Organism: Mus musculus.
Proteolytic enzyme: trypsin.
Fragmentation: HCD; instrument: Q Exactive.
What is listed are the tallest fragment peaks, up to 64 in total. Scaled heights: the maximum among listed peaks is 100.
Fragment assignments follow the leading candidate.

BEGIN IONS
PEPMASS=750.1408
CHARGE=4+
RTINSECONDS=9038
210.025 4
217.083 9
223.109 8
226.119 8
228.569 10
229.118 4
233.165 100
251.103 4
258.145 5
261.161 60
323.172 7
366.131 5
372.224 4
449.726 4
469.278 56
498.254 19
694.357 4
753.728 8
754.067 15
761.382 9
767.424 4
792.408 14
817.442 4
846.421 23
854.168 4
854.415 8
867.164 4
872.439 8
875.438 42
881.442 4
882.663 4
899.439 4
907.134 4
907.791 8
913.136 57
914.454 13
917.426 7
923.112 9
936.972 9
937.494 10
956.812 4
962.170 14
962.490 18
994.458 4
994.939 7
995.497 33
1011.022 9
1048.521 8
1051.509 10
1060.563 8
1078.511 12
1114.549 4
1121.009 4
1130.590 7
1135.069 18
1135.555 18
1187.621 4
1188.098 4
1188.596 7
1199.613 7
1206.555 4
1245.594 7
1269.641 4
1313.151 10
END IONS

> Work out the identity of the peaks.
* 372.22 = y3 +PQK
* 469.28 = y4 +P
* 761.38 = y6 +YE
* 449.73 = y7++ +H
* 995.50 = y8 +P
* 498.25 = y8++
* 1245.59 = y10 +SY
* 753.73 = y18+++
* 1187.62 = y19++ +D
* 846.42 = y20+++ +Y
* 875.44 = y21+++ +S
* 913.14 = y22+++ +L
* 962.17 = y23+++ +F
* 261.16 = b2 +LF
* 258.15 = y2-NH3
* 233.17 = a2
* 223.11 = SY-CO internal
* 226.12 = PQ internal
* 251.10 = SY internal
* 323.17 = PPQ internal
* 366.13 = SYD internal
* 754.07 = y18+++ iso1

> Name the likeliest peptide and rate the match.
LFLSYDYAVRKPWLSYPHYEPPQK (very strong)

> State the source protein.
Prenylcysteine oxidase 1 (Pcyox1, Q9CQF9), residues 421 to 444.

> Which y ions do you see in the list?
y3, y4, y6, y7, y8, y10, y18, y19, y20, y21, y22 and y23.

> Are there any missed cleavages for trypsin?
1, namely after R10.